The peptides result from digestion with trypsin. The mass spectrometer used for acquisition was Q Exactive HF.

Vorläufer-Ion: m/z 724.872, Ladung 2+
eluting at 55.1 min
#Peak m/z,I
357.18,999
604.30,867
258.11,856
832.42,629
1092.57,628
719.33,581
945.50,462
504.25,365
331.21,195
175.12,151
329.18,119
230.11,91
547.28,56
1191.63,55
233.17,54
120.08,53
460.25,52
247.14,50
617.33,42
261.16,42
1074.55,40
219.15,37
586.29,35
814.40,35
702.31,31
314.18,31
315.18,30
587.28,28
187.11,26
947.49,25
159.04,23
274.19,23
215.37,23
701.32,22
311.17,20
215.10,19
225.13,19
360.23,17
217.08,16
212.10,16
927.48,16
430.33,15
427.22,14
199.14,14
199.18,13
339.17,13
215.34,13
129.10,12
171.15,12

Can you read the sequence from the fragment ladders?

The 2+ precursor ion, m/z 724.872, has neutral mass 1447.729 Da.

y ladder (C-terminus first), start = water + proton (19.018):
y1 175.12: +156.10 = R
y2 274.19: +99.07 = V
y3 331.21: +57.02 = G
y4 460.25: +129.04 = E
y5 547.28: +87.03 = S
y6 604.30: +57.02 = G
y7 719.33: +115.03 = D
y8 832.42: +113.09 = L/I
y9 945.50: +113.08 = L/I
y10 1092.57: +147.07 = F
y11 1191.63: +99.06 = V
Delta mass, final y ion to intact peptide (MH+): 257.11 = a gap consistent with A + W, or E + Q

Reading from the N-terminal end, the b series starts at a proton (1.007):
b1 159.04: +158.03 = D with the terminal +43.01
b2 258.11: +99.07 = V
b3 357.18: +99.07 = V
b4 504.25: +147.07 = F
b5 617.33: +113.08 = L/I

Match = (+43.01)-DVVFLIDGSEGVR, mass (calc.) = 1447.731 Da. Note that the steps do not separate L from I.

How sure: 0.90
Peak annotations: 175.12: y1; 274.19: y2; 331.21: y3; 460.25: y4; 547.28: y5; 604.30: y6; 719.33: y7; 832.42: y8; 945.50: y9; 1092.57: y10; 1191.63: y11; 159.04: b1; 258.11: b2; 357.18: b3; 504.25: b4; 617.33: b5; 314.18: y3-NH3; 586.29: y6-H2O; 587.28: y6-NH3; 701.32: y7-H2O; 702.31: y7-NH3; 814.40: y8-H2O; 927.48: y9-H2O; 339.17: b3-H2O; 230.11: a2; 329.18: a3; 171.15: internal-VV-CO; 199.14: internal-VV; 217.08: internal-SE; 219.15: internal-VF-CO; 233.17: internal-FL-CO; 247.14: internal-VF; 261.16: internal-FL; 360.23: internal-VFL; 120.08: F immonium